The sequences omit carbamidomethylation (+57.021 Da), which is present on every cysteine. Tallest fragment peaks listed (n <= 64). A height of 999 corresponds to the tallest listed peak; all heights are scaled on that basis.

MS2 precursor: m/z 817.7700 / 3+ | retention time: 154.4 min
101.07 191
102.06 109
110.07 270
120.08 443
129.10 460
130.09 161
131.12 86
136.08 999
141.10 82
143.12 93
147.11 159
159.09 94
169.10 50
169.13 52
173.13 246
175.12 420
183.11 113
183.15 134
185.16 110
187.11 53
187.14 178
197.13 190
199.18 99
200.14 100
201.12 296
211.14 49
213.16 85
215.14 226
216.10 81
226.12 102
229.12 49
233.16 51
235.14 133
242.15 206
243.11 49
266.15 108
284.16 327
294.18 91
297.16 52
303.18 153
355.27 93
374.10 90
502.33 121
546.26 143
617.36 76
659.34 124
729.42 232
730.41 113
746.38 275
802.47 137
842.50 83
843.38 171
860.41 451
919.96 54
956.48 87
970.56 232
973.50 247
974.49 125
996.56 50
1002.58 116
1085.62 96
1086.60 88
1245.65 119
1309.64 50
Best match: KLISATDIQYSGSLLNSLNEQR isolated at M+1 [90%]
Modifications: none; Theoretical neutral mass: 2449.2813 Da; Backbone bonds with an ion: 12 of 21; Protein match: Transcriptional regulator Kaiso (ZBTB33, Q86T24); Protein's organism: Homo sapiens
Fragment annotation: 101.07 = immonium Q | 102.06 = immonium E | 136.08 = immonium Y | 169.13 = b3-H2O(2+) | 175.12 = y1 | 303.18 = y2 | 355.27 = b3 | 546.26 = y4 | 659.34 = y5 | 729.42 = b7 | 746.38 = y6 | 842.50 = b8 | 843.38 = y7-NH3 | 860.41 = y7 | 956.48 = y8-NH3 | 970.56 = b9 | 973.50 = y8 | 1086.60 = y9

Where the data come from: The sample derives from Homo sapiens. Experimental condition: strain: primary human umbilical vein endothelial cells (HUVEC); material: cells; extract: nuclear protein fraction; treatment: untreated control; method: Q Exactive, data-dependent label-free. The digest was prepared with trypsin. Precursor fragmentation: HCD.